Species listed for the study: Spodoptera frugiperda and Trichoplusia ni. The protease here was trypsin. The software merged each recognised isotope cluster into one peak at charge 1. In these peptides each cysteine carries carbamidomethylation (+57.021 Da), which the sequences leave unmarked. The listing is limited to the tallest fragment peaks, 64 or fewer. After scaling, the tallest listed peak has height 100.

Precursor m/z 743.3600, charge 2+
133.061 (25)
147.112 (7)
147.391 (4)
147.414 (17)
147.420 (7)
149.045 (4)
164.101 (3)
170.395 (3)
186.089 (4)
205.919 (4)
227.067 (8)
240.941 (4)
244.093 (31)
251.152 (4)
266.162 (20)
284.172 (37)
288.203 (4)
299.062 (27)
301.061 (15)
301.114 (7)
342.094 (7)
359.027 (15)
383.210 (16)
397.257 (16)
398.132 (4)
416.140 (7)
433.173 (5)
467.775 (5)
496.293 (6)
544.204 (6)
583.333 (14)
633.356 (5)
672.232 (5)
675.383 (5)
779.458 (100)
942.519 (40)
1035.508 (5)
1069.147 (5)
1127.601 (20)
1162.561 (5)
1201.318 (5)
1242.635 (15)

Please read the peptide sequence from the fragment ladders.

Precursor at m/z 743.3600 and 2+, hence neutral mass 1484.705 Da.

Series: y; read from: C-terminus; start: water plus a proton (19.018):
y1 147.112: +128.094 = K
y2 284.172: +137.060 = H
y3 397.257: +113.085 = L/I
y4 583.333: +186.076 = W
y6 779.458: +196.125 = perhaps P + V (order unknown)
y7 942.519: +163.061 = Y
y9 1127.601: +185.082 = perhaps A + N, or G + Q (order unknown)
y10 1242.635: +115.034 = possibly D
Delta (MH+ - last y): 243.08 = perhaps D + Q, or E + N (order unknown)

b series, N-terminal end first, starting from the mass of a proton (1.007):
b2 244.093: +243.086 = perhaps D + Q, or E + N, or G + W (order unknown)
b4 416.140: +172.047 = perhaps D + G (order unknown)
b5 544.204: +128.064 = Q

b 416.140 plus y 1127.601 differs from the neutral mass plus two protons by 57.02 = G

These singly charged ions give only part of the sequence: {243.086}{115.034}GQY{196.125}WLHK. L is written for L/I.

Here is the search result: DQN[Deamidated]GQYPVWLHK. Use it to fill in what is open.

The gap of 243.086 is DQ, calculated 243.086.
The gap of 115.034 is N[Deamidated], calculated 115.027.
The gap of 196.125 is PV, calculated 196.121.
Whole peptide: calculated 1484.705 Da, measured 1484.705.

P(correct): 99%
Assignments:
- y1, 147.112
- internal GQ, 186.089
- b2-NH3, 227.067
- b2, 244.093
- internal LH, 251.152
- y2-H2O, 266.162
- y2, 284.172
- internal QN[Deamidated]G, 301.114
- b3-NH3, 342.094
- internal PVW, 383.210
- y3, 397.257
- b4-H2O, 398.132
- b4, 416.140
- internal PVWL, 496.293
- b5, 544.204
- y4, 583.333
- internal PVWLH, 633.356
- y6, 779.458
- y7, 942.519
- y9, 1127.601
- y10, 1242.635